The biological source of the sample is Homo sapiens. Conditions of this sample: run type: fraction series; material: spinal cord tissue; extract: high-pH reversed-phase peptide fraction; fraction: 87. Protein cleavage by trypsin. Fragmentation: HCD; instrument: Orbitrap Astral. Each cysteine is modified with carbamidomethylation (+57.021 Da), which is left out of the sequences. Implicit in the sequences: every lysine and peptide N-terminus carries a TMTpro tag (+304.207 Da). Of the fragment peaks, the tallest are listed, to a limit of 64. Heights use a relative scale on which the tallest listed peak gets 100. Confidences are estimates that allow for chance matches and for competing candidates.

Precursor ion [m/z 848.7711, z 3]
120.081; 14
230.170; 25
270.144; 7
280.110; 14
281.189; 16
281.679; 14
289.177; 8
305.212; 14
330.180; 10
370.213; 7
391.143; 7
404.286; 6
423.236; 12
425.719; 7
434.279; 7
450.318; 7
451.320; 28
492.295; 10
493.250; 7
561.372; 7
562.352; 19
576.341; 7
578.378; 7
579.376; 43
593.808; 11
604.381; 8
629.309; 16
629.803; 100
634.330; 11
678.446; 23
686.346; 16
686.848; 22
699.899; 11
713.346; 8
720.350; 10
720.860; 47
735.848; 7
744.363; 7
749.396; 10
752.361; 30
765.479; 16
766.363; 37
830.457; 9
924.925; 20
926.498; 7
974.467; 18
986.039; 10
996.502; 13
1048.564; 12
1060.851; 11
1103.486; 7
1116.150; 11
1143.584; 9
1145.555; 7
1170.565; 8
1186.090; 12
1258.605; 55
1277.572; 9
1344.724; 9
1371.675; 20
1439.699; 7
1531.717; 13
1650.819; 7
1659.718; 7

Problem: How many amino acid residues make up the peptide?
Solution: It has 16 residues.

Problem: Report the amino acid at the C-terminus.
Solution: Lysine, symbol K.

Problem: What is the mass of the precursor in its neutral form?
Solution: From (m/z − 1.00728) × 3 we get 2543.291 Da.

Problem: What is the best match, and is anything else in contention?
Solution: RDAGYEFDICFTSVQK
Posterior probability: 99%

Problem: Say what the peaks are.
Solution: 120.08 imm(F), 281.68 y2-NH3++, 305.21 cleaved tag, 425.72 b5-NH3++, 451.32 y1, 562.35 y2-NH3, 576.34 b2, 579.38 y2, 629.80 b8++, 678.45 y3, 686.35 b9++, 686.85 b9++ M+1, 765.48 y4, 766.36 b10++, 924.93 b13-H2O++, 974.47 b14-H2O++, 996.50 b6, 1143.58 b7, 1258.61 b8, 1371.68 b9, 1531.72 b10

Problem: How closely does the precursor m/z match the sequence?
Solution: A theoretical m/z of 848.7731 puts the error at -2.4 ppm.

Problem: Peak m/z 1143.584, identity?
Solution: At m/z 1143.584: b7, corresponding to the first 7 residues (RDAGYEF), charge 1+.